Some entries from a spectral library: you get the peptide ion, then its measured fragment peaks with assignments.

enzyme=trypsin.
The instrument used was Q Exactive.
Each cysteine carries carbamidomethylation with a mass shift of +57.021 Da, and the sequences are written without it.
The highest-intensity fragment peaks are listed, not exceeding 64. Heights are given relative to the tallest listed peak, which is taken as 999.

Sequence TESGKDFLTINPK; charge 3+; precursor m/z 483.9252
101.072 149
101.108 43 imm(K)
102.056 171 imm(E)
110.072 27
112.076 54
120.081 262 imm(F)
129.103 999 y1-H2O
130.087 92 y1-NH3
136.076 117
140.071 433
141.066 59
147.113 227 y1
155.118 33
158.081 55
159.076 57
167.082 47
168.066 197
170.045 39
173.129 76
175.119 31
185.092 168
186.088 60
186.124 177 internal GK
187.144 121 internal LT-CO
199.108 29
203.103 710 a2
209.092 21
213.087 39 b2-H2O
215.139 104 internal LT
223.108 36
226.119 22
226.155 134 y2-H2O
231.098 194 b2
235.108 64 internal DF-CO
244.166 754 y2
263.103 91 internal DF
273.156 37 internal SGK
296.161 40
313.188 79
329.182 51 internal TIN
341.182 172 y3-NH3
358.209 238 y3
370.172 65
388.183 155 internal SGKD
442.900 34
459.224 53
471.293 80 y4
477.234 41 internal DFLT
499.214 42
507.257 45
535.252 72
572.341 200 y5
685.422 62 y6
832.491 35 y7
947.519 76 y8
Chance of being right: 0.99